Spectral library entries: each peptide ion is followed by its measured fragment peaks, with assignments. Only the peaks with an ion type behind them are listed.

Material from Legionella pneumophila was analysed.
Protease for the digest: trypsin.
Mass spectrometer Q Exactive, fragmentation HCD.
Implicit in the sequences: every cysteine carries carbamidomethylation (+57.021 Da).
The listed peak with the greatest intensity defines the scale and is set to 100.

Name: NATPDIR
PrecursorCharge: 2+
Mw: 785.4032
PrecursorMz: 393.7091
peakList:
- [158.092, 5, "a2"]
- [169.061, 20, "b2-NH3"]
- [175.119, 8, "y1"]
- [186.087, 41, "b2"]
- [250.645, 18, "y4++"]
- [269.124, 3, "b3-H2O"]
- [270.108, 4, "b3-NH3"]
- [287.135, 9, "b3"]
- [288.203, 21, "y2"]
- [292.163, 7, "y5-H2O++"]
- [384.704, 3, "precursor-H2O++"]
- [403.230, 14, "y3"]
- [500.283, 100, "y4"]
- [583.320, 4, "y5-H2O"]
- [601.331, 34, "y5"]
Estimated confidence: strong

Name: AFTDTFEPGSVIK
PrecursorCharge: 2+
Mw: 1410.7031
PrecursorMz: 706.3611
peakList:
- [120.081, 53, "imm F"]
- [129.102, 7, "y1-H2O"]
- [130.086, 5, "y1-NH3"]
- [147.113, 12, "y1"]
- [189.087, 4, "int TD-CO"]
- [191.118, 73, "a2"]
- [199.071, 3, "int TD-H2O"]
- [217.082, 16, "int TD"]
- [219.113, 47, "b2"]
- [221.128, 6, "int FT-CO"]
- [231.113, 3, "int FT-H2O"]
- [249.123, 10, "int FT"]
- [260.197, 10, "y2"]
- [277.119, 4, "int FE"]
- [300.119, 7, "int TDT-H2O"]
- [302.150, 5, "b3-H2O"]
- [318.130, 9, "int TDT"]
- [320.160, 8, "b3"]
- [341.182, 9, "int PGSV"]
- [346.140, 5, "int FTD-H2O"]
- [359.266, 4, "y3"]
- [364.150, 4, "int FTD"]
- [417.176, 4, "b4-H2O"]
- [435.187, 4, "b4"]
- [446.298, 3, "y4"]
- [454.266, 8, "int PGSVI"]
- [465.198, 3, "int FTDT"]
- [503.319, 4, "y5"]
- [518.225, 6, "b5-H2O"]
- [536.235, 5, "b5"]
- [582.361, 4, "y6-H2O"]
- [588.301, 3, "y11-H2O++"]
- [600.372, 100, "y6"]
- [661.835, 3, "y12-H2O++"]
- [711.404, 13, "y7-H2O"]
- [729.415, 21, "y7"]
- [794.337, 4, "b7-H2O"]
- [858.478, 3, "y8-H2O"]
- [876.483, 31, "y8"]
- [977.531, 21, "y9"]
- [1074.548, 5, "y10-H2O"]
- [1092.558, 20, "y10"]
- [1175.595, 3, "y11-H2O"]
- [1193.605, 24, "y11"]
Estimated confidence: very strong

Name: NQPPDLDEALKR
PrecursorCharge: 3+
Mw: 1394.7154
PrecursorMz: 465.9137
peakList:
- [102.055, 8, "imm E"]
- [175.119, 26, "y1"]
- [215.114, 7, "a2"]
- [226.082, 63, "b2-NH3"]
- [243.109, 60, "b2"]
- [310.140, 8, "int PPD"]
- [385.211, 9, "y10+++"]
- [416.298, 6, "y3"]
- [441.198, 7, "int PDLD"]
- [480.261, 6, "y8++"]
- [487.335, 11, "y4"]
- [519.783, 6, "y9-H2O++"]
- [528.788, 70, "y9++"]
- [538.251, 10, "int PPDLD"]
- [577.315, 100, "y10++"]
- [616.378, 20, "y5"]
- [731.405, 16, "y6"]
- [844.489, 16, "y7"]
- [959.516, 16, "y8"]
- [1056.569, 28, "y9"]
Estimated confidence: very strong